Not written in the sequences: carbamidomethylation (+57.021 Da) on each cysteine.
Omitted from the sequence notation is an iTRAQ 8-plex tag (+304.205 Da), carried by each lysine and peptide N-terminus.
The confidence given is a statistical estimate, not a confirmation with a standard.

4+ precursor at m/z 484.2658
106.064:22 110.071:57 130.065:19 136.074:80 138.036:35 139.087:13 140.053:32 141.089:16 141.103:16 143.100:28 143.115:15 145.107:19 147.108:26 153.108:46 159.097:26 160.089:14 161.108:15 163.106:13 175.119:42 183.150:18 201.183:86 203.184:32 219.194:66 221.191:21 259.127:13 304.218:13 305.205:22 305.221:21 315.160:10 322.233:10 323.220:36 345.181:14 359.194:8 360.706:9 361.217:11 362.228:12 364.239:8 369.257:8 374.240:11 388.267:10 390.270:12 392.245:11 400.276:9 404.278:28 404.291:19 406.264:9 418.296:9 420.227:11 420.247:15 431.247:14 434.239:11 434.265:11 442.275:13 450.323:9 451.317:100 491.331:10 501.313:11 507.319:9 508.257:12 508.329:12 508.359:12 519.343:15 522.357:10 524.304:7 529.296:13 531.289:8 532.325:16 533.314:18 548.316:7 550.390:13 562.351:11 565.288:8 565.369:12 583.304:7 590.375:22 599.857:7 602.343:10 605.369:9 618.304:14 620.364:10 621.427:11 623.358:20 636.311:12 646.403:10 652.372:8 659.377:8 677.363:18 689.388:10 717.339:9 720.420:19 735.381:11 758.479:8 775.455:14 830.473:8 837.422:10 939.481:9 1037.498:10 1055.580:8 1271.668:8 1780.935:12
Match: VSEGCEAYIAVK (very high)
Modified residues: only the fixed ones | Formula: C71[13C]14H140N20[15N]2O26S | Monoisotopic mass: 1933.0440 Da | Mass error: -5.1 ppm | Cleavages seen: 7 of 11 | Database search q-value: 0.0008
Annotation: 451.317 y1, 136.074 immonium Y, 404.278 b1, 550.390 y2, 621.427 y3, 602.343 b3-H2O, 1037.498 b7, 620.364 b3, 837.422 b5, 659.377 b4-H2O

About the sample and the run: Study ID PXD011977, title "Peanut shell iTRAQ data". The origin of the sample is Arachis hypogaea. Conditions of this sample: run type: fraction series; material: shell; extract: high-pH reversed-phase peptide fraction; itraq channels: mixed treatment conditions. Digestion of the proteins employed trypsin. The instrument in this experiment was TripleTOF 5600.